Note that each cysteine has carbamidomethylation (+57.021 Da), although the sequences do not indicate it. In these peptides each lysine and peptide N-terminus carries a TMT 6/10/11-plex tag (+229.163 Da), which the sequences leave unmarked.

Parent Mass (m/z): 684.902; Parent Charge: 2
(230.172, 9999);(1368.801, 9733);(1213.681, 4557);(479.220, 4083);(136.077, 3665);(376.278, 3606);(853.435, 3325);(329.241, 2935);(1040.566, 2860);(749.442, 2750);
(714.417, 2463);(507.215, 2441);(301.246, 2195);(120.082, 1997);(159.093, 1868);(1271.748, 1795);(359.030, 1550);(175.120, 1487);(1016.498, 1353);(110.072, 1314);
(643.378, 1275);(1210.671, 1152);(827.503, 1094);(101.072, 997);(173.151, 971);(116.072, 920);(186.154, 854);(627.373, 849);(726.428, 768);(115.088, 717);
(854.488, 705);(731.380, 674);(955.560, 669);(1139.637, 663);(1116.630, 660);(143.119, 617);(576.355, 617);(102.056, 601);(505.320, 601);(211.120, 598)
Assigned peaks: [(116.072, "y1 +P"), (726.428, "y7"), (854.488, "y8 +Q"), (1040.566, "y9 +W"), (329.241, "b1 +V"), (643.378, "b3 +WQ"), (714.417, "b4 +A"), (827.503, "b5 +I"), (955.560, "b6 +Q"), (627.373, "b9^2 +AAR"), (301.246, "a1"), (1368.801, "prec"), (101.072, "Imm-Q"), (159.093, "Imm-W"), (230.172, "whole tag")]
Sequences that fit:
#1 VWQAIQAARP (confident)
Modified residues: only the fixed ones
Chemical formula: C60[13C]4H102N17[15N]O15
Monoisotopic mass: 1367.7877 Da
Explained intensity: 48%
Bonds covered: 7 of 9
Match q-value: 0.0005
From protein: Aerobic-type carbon monoxide dehydrogenase homolog, large subunit (coxL1, Q0KEI3)
Protein's organism: Cupriavidus necator
Residues the ladder does not order: A7-R9

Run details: Derived from Cupriavidus necator H16. Recorded for this sample: strain: H16; material: cells. Peptides were generated by digestion with trypsin. MS instrument: Q Exactive. Fragment m/z values are singly charged equivalents where a charge could be assigned, and as recorded otherwise.